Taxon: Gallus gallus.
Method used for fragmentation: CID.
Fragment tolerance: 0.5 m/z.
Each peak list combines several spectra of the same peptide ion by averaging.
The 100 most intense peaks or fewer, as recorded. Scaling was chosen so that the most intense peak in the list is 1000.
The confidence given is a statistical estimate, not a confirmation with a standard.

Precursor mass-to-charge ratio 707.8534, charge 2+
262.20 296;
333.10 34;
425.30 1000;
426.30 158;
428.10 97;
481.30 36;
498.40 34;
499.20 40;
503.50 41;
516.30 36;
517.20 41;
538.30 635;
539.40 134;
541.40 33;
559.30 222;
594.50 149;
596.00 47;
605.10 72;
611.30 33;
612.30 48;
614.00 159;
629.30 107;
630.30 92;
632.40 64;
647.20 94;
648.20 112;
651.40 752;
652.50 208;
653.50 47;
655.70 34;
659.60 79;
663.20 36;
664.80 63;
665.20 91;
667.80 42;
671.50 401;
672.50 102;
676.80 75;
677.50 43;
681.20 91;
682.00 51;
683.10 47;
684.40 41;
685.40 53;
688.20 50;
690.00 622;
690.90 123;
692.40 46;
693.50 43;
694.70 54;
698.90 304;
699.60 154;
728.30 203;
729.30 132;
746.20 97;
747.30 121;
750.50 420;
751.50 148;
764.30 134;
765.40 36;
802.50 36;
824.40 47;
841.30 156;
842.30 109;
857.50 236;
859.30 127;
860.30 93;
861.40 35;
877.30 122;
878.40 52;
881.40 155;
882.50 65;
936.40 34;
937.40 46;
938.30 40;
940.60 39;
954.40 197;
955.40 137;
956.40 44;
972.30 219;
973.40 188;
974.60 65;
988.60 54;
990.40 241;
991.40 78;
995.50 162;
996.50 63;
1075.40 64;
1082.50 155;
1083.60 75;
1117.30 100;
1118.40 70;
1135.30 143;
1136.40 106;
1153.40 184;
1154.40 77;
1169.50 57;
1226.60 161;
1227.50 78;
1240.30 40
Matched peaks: 262.20 is y(2) +SR, 425.30 is y(3) +Y, 538.30 is y(4) +L, 651.40 is y(5) +L, 750.50 is y(6) +V, 881.40 is y(7) +M, 995.50 is y(8) +N, 1082.50 is y(9) +S, 1169.50 is y(10) +S, 1226.60 is y(11) +G, 614.00 is y(11)(2+), 333.10 is b(4), 665.20 is b(7) +SNM, 764.30 is b(8) +V, 877.30 is b(9) +L, 990.40 is b(10) +L, 1153.40 is b(11) +Y, 516.30 is b(6)-H2O, 517.20 is b(6)-NH3, 647.20 is b(7)-H2O, 648.20 is b(7)-NH3, 746.20 is b(8)-H2O, 747.30 is b(8)-NH3, 859.30 is b(9)-H2O, 698.90 is p-H2O(2+), 426.30 is y(3)+i, 539.40 is y(4)+i, 652.50 is y(5)+i, 751.50 is y(6)+i, 765.40 is b(8)+i, 878.40 is b(9)+i, 882.50 is y(7)+i, 991.40 is b(10)+i, 996.50 is y(8)+i, 1083.60 is y(9)+i, 1154.40 is b(11)+i, 1227.50 is y(11)+i
Likeliest peptide: STGSSNMVLLYSR (confident, 99%)
Mods: none; Monoisotopic mass: 1413.6922 Da; Intensity explained: 53%; Bonds covered: 10 of 12; Order not fixed by the main ion series: S1-T2, S12-R13